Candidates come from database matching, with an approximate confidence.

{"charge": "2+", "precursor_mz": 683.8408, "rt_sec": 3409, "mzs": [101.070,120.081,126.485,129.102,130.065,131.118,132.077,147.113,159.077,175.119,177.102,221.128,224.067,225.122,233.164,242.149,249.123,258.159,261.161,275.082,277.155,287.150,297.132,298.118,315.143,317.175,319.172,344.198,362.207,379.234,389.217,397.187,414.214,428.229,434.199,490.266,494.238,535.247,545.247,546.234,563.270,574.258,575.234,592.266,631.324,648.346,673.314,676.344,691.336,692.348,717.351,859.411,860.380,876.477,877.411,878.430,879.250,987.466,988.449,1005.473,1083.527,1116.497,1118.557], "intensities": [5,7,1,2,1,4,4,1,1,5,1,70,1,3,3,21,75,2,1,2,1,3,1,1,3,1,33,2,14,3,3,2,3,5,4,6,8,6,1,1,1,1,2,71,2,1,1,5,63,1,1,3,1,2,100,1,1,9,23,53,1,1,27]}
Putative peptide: TFIQWVGTDGSR
Est. probability: 99%
Mods: none | Molecular formula: C61H91N17O19 | Theoretical neutral mass: 1365.6677 Da | Error: -0.5 ppm | Share of listed intensity explained: 93% | From protein: glutamine--tRNA ligase (SMACR_03036, A0A8S8ZTZ8) | Protein positions: 534-545 | Species: Sordaria macrospora | Observed mass: 1365.667 Da | Order taken from the database: T1-F2, G10-S11
Interpreted peaks:
175.119	y(1) +R
319.172	y(3) +GS
434.199	y(4) +D
535.247	y(5) +T
592.266	y(6) +G
691.336	y(7) +V
877.411	y(8) +W
1005.473	y(9) +Q
1118.557	y(10) +I
249.123	b(2) +TF
362.207	b(3) +I
490.266	b(4) +Q
676.344	b(5) +W
574.258	y(6)-H2O
859.411	y(8)-H2O
860.380	y(8)-NH3
987.466	y(9)-H2O
988.449	y(9)-NH3
494.238	y(9)-H2O^2
344.198	b(3)-H2O
221.128	a(2)
648.346	a(5)
159.077	int(GT)
233.164	int(FI-CO)
242.149	int(IQ)
261.161	int(FI)
287.150	int(QW-CO)
315.143	int(QW)
389.217	int(FIQ)
414.214	int(QWV)
428.229	int(IQW)
101.070	imm. Q
120.081	imm. F

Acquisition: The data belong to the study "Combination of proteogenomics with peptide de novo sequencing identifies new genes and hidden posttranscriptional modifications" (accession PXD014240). Sample: Sordaria macrospora. Conditions of this sample: strain: R19027 (wild type); genotype: wild type; genome: PRJNA391581; material: mycelium; time: 7 days; medium: BMM liquid medium; method: trypsin digestion, pH 8. The peptides come from proteins digested with trypsin.